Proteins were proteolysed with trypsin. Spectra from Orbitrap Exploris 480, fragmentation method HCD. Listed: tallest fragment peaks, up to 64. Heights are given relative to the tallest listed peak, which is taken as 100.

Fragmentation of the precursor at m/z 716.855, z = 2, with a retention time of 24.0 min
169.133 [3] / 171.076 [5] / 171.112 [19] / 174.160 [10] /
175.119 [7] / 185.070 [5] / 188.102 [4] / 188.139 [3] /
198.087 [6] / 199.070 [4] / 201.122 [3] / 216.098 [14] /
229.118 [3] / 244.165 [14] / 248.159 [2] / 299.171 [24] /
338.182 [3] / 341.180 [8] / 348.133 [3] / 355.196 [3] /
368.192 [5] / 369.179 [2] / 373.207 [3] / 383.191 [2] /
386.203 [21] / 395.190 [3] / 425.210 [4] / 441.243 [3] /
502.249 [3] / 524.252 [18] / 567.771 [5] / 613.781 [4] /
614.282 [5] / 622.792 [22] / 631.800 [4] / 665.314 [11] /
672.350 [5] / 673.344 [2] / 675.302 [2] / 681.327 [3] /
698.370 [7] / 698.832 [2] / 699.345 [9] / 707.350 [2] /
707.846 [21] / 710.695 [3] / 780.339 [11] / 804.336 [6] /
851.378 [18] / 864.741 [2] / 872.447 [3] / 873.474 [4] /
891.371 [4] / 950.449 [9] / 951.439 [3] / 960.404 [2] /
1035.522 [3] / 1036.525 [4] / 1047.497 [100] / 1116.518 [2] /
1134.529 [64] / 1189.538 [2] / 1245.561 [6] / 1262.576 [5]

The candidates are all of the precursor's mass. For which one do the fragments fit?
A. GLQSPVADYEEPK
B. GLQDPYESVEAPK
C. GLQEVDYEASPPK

Choice A (GLQSPVADYEEPK). Matched b and y ions: 17 for A, 8 for B and 8 for C.

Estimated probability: 0.99
Ion assignments: b2 (171.112), internal-QS-28 (188.102), internal-QS-18 (198.087), internal-QS (216.098), y2 (244.165), b3 (299.171), y3-18 (355.196), b4-18 (368.192), b4-17 (369.179), y3 (373.207), internal-PVAD (383.191), b4 (386.203), y4 (502.249), y9^2+ (524.252), y10^2+ (567.771), y11-18^2+ (622.792), y11^2+ (631.800), y5 (665.314), internal-PVADYE (675.302), precursor-18^2+ (707.846), y6 (780.339), y7 (851.378), y8 (950.449), y9 (1047.497), y10-18 (1116.518), y10 (1134.529), b11 (1189.538), y11-17 (1245.561), y11 (1262.576)